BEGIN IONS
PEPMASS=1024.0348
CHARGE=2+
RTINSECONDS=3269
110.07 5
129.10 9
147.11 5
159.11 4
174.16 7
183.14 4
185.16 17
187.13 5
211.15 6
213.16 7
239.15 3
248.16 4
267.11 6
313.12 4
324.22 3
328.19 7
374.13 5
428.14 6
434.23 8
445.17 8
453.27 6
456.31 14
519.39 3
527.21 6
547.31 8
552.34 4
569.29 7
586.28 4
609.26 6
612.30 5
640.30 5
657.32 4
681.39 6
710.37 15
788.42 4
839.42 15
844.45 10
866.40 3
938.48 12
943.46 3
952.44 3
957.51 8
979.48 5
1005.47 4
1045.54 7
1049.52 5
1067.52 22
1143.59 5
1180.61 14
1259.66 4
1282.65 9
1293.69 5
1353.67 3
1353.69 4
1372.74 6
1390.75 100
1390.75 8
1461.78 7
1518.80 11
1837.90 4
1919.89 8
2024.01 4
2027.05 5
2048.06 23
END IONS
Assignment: VIDSNGAPLIEVEYLGETK
Match probability: 0.99
Runners-up: none
PTMs: none | Bonds covered: 15 of 18 | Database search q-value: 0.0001 | Neutral mass: 2046.055 Da
Peak labels: 129.10 (y1-H2O), 147.11 (y1), 185.16 (a2), 213.16 (b2), 248.16 (y2), 328.19 (b3), 374.13 (internal DSNG), 434.23 (y4), 453.27 (internal PLIE), 547.31 (y5), 552.34 (internal PLIEV), 586.28 (b6), 640.30 (b7-NH3), 657.32 (b7), 710.37 (y6), 839.42 (y7), 938.48 (y8), 1049.52 (y9-H2O), 1067.52 (y9), 1180.61 (y10), 1293.69 (y11), 1372.74 (y12-H2O), 1390.75 (y12), 1461.78 (y13), 1518.80 (y14)

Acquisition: The protease used was trypsin.